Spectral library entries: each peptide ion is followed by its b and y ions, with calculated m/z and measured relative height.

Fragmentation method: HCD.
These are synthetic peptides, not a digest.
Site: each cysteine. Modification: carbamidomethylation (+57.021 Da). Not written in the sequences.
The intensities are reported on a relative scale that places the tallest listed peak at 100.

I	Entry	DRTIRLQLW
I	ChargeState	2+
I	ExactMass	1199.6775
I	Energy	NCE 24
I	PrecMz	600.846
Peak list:
205.097 <6> y1
272.135 <3> b2
318.181 <4> y2
321.688 <1> b5++
373.183 <4> b3
378.230 <1> b6++
442.259 <2> b7++
486.267 <1> b4
498.801 <7> b8++
543.333 <100> y8++
642.368 <1> b5
929.557 <3> y7

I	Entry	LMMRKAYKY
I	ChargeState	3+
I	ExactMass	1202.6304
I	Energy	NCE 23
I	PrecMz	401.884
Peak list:
182.081 <6> y1
245.132 <4> b2
272.642 <1> y4++
310.176 <2> y2
330.688 <1> b5++
366.206 <1> b6++
414.740 <1> y6++
473.239 <1> y3
480.260 <79> y7++
511.786 <11> b8++
544.277 <2> y4
545.780 <100> y8++
672.372 <1> y5
894.469 <1> b7

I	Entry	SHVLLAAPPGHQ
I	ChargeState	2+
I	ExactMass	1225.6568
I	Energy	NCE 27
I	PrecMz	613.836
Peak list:
147.076 <6> y1
225.098 <56> b2
284.135 <4> y2
324.167 <62> b3
341.157 <2> y3
437.251 <33> b4
438.210 <8> y4
535.262 <100> y5
540.801 <8> b11++
550.335 <24> b5
570.320 <3> y11++
606.299 <24> y6
621.372 <23> b6
677.337 <22> y7
692.409 <26> b7
789.462 <1> b8
790.421 <19> y8
903.505 <22> y9
943.536 <1> b10
1002.573 <13> y10

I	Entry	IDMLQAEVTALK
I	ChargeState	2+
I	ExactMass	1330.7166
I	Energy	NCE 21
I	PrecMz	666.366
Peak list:
147.113 <13> y1
229.118 <31> b2
260.197 <8> y2
331.234 <10> y3
360.159 <58> b3
430.248 <5> y8++
432.282 <17> y4
473.243 <32> b4
486.790 <7> y9++
531.350 <10> y5
552.310 <50> y10++
601.301 <24> b5
609.824 <5> y11++
660.393 <26> y6
672.339 <12> b6
731.430 <77> y7
801.381 <5> b7
859.488 <100> y8
900.450 <7> b8
972.572 <41> y9
1001.497 <3> b9
1072.534 <4> b10
1103.613 <28> y10
1185.618 <5> b11
1218.640 <16> y11

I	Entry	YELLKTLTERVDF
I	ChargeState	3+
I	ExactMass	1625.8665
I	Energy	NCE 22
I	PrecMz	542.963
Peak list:
166.086 <4> y1
281.113 <2> y2
293.113 <43> b2
324.192 <1> b5++
333.166 <1> y5++
374.716 <1> b6++
380.182 <1> y3
383.690 <3> y6++
406.197 <5> b3
431.258 <2> b7++
440.232 <1> y7++
490.756 <1> y8++
519.281 <2> b4
536.283 <1> y4
546.303 <1> b9++
554.803 <9> y9++
611.346 <17> y10++
624.353 <1> b10++
647.376 <1> b5
665.325 <4> y5
667.888 <100> y11++
673.888 <2> b11++
731.401 <7> b12++
732.409 <22> y12++
748.424 <1> b6
766.373 <7> y6
861.508 <1> b7
879.457 <1> y7
980.505 <2> y8
1108.600 <1> y9